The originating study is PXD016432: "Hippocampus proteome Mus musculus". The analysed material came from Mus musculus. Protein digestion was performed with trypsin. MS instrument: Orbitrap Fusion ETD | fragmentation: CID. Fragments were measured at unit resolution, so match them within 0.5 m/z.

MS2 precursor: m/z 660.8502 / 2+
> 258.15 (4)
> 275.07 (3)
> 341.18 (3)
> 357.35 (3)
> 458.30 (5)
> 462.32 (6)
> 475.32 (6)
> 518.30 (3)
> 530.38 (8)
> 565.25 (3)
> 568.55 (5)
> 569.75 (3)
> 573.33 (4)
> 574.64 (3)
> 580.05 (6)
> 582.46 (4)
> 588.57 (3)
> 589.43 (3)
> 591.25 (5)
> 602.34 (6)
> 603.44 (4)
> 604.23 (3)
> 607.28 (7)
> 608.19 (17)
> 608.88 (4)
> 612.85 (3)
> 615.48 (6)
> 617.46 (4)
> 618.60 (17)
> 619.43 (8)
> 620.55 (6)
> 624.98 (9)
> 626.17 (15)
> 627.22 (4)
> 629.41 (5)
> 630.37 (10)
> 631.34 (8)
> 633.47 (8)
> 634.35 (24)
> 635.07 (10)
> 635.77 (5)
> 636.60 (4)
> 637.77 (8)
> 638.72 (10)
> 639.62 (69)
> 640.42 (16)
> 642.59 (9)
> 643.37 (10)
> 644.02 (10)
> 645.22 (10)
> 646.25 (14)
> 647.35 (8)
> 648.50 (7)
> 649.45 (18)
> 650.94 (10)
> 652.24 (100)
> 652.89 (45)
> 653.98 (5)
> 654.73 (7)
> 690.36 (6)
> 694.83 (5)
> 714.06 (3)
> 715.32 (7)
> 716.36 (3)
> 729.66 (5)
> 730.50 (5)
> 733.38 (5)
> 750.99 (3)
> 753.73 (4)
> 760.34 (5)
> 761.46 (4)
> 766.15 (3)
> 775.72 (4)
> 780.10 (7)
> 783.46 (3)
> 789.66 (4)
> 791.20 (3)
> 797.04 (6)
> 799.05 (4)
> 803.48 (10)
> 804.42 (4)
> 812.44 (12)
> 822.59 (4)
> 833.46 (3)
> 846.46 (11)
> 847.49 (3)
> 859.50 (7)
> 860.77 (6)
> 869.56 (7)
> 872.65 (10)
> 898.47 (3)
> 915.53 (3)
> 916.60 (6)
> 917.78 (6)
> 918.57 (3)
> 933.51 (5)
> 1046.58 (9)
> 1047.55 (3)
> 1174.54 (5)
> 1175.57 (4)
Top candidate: [+43.0058]-RFDEAALSIQK [low, 55%]
Observed mass: 1319.686 Da
Annotated peaks:
258.15: y2-NH3
275.07: y2
462.32: b3
475.32: y4
573.33: b4-H2O
591.25: b4
634.35: a5
652.24: p-H2O^2
715.32: b6-H2O
733.38: b6
846.46: b7
847.49: b7 13C
859.50: y8
933.51: b8
1046.58: b9
1047.55: b9 13C
1174.54: b10
1175.57: b10 13C